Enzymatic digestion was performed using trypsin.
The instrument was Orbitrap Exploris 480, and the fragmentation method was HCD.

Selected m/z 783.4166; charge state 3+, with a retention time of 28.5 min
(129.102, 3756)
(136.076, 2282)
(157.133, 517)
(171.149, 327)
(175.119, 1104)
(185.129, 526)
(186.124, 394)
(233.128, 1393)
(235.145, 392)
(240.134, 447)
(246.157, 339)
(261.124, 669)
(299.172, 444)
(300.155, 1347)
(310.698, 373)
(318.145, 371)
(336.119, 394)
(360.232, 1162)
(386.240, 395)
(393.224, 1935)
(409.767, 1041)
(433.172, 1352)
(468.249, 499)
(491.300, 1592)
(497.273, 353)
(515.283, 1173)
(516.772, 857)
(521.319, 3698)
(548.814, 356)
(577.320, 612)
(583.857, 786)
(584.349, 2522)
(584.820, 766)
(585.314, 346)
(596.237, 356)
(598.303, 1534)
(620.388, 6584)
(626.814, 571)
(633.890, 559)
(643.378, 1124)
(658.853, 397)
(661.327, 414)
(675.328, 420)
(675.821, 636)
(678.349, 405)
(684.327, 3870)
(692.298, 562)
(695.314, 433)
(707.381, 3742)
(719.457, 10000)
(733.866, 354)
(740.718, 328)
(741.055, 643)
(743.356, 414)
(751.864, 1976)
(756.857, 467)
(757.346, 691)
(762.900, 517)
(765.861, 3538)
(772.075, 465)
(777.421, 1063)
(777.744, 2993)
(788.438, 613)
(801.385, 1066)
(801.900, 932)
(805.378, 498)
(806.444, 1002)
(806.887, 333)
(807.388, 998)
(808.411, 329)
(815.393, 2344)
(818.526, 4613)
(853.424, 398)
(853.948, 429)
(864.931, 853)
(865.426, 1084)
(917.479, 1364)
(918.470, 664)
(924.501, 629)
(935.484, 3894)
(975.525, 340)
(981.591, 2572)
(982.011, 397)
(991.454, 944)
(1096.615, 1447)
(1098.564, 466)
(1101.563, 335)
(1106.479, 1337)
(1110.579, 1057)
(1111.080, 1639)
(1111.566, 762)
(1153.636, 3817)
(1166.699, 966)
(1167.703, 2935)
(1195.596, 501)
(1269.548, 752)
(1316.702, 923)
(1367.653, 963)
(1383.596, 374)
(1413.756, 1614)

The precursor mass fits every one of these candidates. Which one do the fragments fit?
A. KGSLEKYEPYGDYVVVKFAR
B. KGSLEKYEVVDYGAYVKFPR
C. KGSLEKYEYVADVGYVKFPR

Answer: A
Match counts for b and y ions: 39 for A, 14 for B and 15 for C.

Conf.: very high, 99%
Interpreted peaks:
136.076,immonium Y
175.119,y1
186.124,b2
233.128,internal PY-CO
246.157,y2
261.124,internal PY
310.698,y5^2+
318.145,internal PYG
336.119,internal YGD
360.232,y6^2+
386.240,b4
393.224,y3
409.767,y7^2+
433.172,internal PYGD
468.249,b8^2+
491.300,y8^2+
497.273,b5-H2O
515.283,b5
516.772,b9^2+
521.319,y4
548.814,y9^2+
577.320,y10^2+
596.237,internal PYGDY
598.303,b10^2+
620.388,y5
626.814,b11^2+
643.378,b6
658.853,y11^2+
675.328,b12-H2O^2+
675.821,b12-NH3^2+
684.327,b12^2+
707.381,y12^2+
719.457,y6
740.718,y19^3+
741.055,y19^3+ iso1
756.857,b13-H2O^2+
757.346,b13-NH3^2+
762.900,y13-H2O^2+
765.861,b13^2+
777.744,prec-NH3^3+
788.438,b7-H2O
806.444,b7
806.887,b14-NH3^2+
815.393,b14^2+
818.526,y7
864.931,b15^2+
865.426,b15^2+ iso1
917.479,y15^2+
935.484,b8
981.591,y8
982.011,y16^2+
1096.615,y9
1101.563,y19-H2O^2+
1110.579,y19^2+
1111.080,y19^2+ iso1
1153.636,y10
1195.596,b10
1316.702,y11
1367.653,b12
1413.756,y12
Probably mixed in: ALNYDGEIEQMER (2+), giving b2 185.129, b3 299.172, y8 991.454, y9 1106.479, y10 1269.548